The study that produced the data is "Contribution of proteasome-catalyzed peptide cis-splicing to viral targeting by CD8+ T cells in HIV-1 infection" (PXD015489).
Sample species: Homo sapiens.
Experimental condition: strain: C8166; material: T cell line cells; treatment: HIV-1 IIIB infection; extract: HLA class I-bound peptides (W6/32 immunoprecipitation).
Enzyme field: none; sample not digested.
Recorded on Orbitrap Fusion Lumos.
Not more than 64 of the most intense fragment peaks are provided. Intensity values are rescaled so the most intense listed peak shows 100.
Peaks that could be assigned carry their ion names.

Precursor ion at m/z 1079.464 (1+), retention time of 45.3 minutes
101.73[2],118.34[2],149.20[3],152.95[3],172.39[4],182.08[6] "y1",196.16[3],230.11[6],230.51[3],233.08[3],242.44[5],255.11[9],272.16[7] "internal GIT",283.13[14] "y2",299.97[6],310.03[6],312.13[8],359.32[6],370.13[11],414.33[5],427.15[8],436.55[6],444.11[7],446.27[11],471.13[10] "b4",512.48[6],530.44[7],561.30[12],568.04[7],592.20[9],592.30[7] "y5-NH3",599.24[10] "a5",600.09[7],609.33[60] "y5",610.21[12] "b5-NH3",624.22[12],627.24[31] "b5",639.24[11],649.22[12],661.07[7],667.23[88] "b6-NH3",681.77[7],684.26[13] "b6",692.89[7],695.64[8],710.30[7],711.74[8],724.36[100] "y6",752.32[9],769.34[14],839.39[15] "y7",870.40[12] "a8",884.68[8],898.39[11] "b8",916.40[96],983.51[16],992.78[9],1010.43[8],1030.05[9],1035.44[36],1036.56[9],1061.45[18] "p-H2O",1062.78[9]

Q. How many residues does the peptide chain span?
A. Residues: 9.

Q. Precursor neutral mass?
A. That works out to 1078.457 Da: (m/z − 1.00728) × 1.

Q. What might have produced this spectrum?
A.
1) [-17.0265]-QEDDRGITY [0.99]

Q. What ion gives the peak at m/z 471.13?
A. The m/z 471.13 peak is b4, meaning the first 4 residues (QEDD), charge 1+.

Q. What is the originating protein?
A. Sialidase-3 (NEU3, Q9UQ49), residues 16 to 24.

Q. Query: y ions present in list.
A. y1, y2, y5, y6 and y7.